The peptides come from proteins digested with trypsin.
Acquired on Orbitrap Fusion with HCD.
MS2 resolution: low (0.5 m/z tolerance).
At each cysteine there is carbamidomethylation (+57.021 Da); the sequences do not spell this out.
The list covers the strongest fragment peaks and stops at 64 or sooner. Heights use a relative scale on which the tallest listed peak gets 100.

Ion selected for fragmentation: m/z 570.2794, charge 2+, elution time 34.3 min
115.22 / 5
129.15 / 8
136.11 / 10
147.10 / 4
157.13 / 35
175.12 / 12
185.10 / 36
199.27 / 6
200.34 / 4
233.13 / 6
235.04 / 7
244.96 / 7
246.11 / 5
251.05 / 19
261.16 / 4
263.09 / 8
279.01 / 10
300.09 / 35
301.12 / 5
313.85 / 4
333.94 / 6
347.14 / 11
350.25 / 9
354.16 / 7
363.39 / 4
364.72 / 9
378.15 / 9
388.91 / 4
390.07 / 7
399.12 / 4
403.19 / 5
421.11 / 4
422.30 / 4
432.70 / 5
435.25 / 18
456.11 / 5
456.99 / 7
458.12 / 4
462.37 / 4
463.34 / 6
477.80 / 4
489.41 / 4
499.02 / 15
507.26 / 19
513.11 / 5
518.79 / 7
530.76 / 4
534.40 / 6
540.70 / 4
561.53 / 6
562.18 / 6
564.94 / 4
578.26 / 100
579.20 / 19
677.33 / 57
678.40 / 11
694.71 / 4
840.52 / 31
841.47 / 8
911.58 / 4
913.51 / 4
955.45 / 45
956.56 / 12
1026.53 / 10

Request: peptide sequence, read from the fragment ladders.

A precursor at m/z 570.2794 with charge 2+ means a neutral mass of 1138.544 Da.

y ladder, starting at 19.018 for water plus a proton, read from the C-terminus:
y1 175.12: +156.10 = R
y2 246.11: +70.99 = A
y3 347.14: +101.03 = T
y4 507.26: +160.12 = C(+57.02)
y5 578.26: +71.00 = A
y6 677.33: +99.07 = V
y7 840.52: +163.19 = Y
y8 955.45: +114.93 = D
y9 1026.53: +71.08 = A
Final y -> MH+: 113.02 = L/I

b ladder (N-terminus first), start = proton (1.007):
b2 185.10: +184.09 = perhaps A + L/I, or P + S (order unknown)
b3 300.09: +114.99 = D
b4 463.34: +163.25 = Y

The matched sequence, LADYVACTAR, has a theoretical mass of 1138.544 Da. The ladders do not distinguish L from I.

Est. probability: 99%
Matched peaks:
- y1, 175.12
- y2, 246.11
- y3, 347.14
- y4, 507.26
- y5, 578.26
- y6, 677.33
- y7, 840.52
- y8, 955.45
- y9, 1026.53
- b2, 185.10
- b3, 300.09
- b4, 463.34
- a4, 435.25
- a2 or y1-H2O, 157.13
- immonium Y, 136.11
- y5 M+1, 579.20
- y6 M+1, 678.40
- y7 M+1, 841.47
- y8 M+1, 956.56